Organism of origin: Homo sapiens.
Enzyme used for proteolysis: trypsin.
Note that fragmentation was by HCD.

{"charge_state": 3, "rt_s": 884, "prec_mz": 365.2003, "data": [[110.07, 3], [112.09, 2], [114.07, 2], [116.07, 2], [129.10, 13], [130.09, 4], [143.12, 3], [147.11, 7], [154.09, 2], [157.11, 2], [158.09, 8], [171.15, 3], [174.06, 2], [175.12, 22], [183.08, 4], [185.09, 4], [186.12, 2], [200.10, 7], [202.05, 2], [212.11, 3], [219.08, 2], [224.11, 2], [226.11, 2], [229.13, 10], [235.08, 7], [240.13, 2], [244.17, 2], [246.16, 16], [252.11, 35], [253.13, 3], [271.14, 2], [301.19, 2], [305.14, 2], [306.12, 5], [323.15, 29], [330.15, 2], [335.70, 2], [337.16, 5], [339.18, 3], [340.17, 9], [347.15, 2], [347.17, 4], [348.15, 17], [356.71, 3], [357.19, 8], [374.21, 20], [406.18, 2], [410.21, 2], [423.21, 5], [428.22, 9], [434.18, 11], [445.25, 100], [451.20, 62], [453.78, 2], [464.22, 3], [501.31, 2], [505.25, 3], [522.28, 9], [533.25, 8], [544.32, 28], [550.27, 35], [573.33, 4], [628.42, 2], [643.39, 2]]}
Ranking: {"NHAQVVAQAR": "very high, 99%"}
Modifications: none
Formula: C45H76N18O14
Theoretical neutral mass: 1092.5788 Da
Cleavages seen: 8 of 9
Protein: Phosphoglycerate kinase 2 (PGK2, P07205)
Position in protein: 323-332
Species: Homo sapiens
Residues whose order the peaks leave open: N1-H2
Fragment matches:
110.07 → imm(H)
112.09 → imm(R-NH3)
157.11 → y1-H2O
158.09 → y1-NH3
175.12 → y1
200.10 → int AQ
224.11 → a2
226.11 → b4++
229.13 → y2-NH3
235.08 → b2-NH3
246.16 → y2
252.11 → b2
271.14 → int AQA
305.14 → b3-H2O
306.12 → b3-NH3
323.15 → b3
337.16 → int HAQ
357.19 → y3-NH3
374.21 → y3
423.21 → a4
428.22 → y4-NH3
434.18 → b4-NH3
445.25 → y4
451.20 → b4
522.28 → a5
533.25 → b5-NH3
544.32 → y5
550.27 → b5
643.39 → y6